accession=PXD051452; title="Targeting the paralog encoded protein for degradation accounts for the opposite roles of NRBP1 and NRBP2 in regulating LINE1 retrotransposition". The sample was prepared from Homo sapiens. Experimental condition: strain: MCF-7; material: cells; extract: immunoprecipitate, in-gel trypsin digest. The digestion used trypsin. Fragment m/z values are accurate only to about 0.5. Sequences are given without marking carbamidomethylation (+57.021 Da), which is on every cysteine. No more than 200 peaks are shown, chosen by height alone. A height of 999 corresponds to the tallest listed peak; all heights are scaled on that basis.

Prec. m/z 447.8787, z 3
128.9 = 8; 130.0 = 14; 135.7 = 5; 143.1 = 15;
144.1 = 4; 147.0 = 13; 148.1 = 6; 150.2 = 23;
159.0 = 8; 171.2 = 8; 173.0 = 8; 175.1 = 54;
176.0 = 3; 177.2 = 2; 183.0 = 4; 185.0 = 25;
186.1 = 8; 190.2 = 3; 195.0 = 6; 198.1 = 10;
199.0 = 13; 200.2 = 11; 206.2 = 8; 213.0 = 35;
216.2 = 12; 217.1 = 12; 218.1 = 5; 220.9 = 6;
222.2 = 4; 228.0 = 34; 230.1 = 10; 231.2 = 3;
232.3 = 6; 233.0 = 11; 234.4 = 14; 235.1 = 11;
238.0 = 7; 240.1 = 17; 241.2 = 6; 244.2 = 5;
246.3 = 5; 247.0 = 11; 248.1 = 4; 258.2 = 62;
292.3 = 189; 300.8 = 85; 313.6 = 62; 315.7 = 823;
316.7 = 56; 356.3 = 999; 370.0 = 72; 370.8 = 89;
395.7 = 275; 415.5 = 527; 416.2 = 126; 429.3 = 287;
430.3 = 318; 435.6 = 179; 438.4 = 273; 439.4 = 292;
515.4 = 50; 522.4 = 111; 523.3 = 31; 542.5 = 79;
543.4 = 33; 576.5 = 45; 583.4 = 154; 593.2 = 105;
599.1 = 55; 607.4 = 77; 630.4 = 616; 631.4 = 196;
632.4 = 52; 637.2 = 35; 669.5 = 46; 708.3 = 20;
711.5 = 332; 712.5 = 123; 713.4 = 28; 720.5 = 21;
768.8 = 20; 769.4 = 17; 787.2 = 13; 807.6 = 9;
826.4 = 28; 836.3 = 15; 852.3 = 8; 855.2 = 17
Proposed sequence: VSHAGM(ox)INPEDR (40%); alternatively REPAEQPGDGER picked at isotope +1 (10%)
More than one peptide fits the precursor and some of the fragments.
Marked peaks under the best match: 175.1 is y1 | 315.7 is y5++ | 630.4 is y5 | 631.4 is y5 isotope | 826.4 is b8